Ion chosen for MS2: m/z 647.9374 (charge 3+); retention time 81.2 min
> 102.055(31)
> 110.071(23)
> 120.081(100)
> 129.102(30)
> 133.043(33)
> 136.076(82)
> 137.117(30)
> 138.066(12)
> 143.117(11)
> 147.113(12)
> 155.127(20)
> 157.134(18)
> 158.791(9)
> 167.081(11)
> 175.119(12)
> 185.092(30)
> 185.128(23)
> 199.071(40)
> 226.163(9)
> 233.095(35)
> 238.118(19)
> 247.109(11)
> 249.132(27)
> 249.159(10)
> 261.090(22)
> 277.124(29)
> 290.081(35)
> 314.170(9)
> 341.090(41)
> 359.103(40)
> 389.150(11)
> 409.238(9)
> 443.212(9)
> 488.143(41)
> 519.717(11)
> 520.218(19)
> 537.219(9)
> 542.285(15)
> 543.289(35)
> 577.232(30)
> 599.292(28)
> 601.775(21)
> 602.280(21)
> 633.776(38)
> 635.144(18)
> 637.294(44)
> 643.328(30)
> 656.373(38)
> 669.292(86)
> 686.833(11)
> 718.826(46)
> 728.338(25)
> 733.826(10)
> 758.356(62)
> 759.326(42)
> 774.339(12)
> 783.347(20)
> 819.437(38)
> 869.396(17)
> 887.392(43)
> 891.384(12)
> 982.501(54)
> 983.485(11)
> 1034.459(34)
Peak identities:
102.06,a1
110.07,immonium H
133.04,immonium C(cam)
136.08,immonium Y
175.12,y1
199.07,b2-18
359.10,b3-18
389.15,internal-C[+57.0215]EV
488.14,b4-18
519.72,y8^2
577.23,y9^2
599.29,y5
601.78,y10-64^2
602.28,y10-64^2 13C
633.78,y10^2
637.29,y11-64^2
669.29,y11^2
686.83,y12-64^2
718.83,y12^2
728.34,y6
774.34,y13-18^2
783.35,y13^2
891.38,y7
Candidates:
1. ESC[+57.0215]EVALDM[+15.9949]YEHETGR, 0.99
Modified residues: carbamidomethylation on C3 and oxidation on M9 | Elemental formula: C78H120N22O32S2 | Intensity explained: 41%

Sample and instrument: Sample from Homo sapiens. Proteolysis: trypsin. Acquired with HCD fragmentation.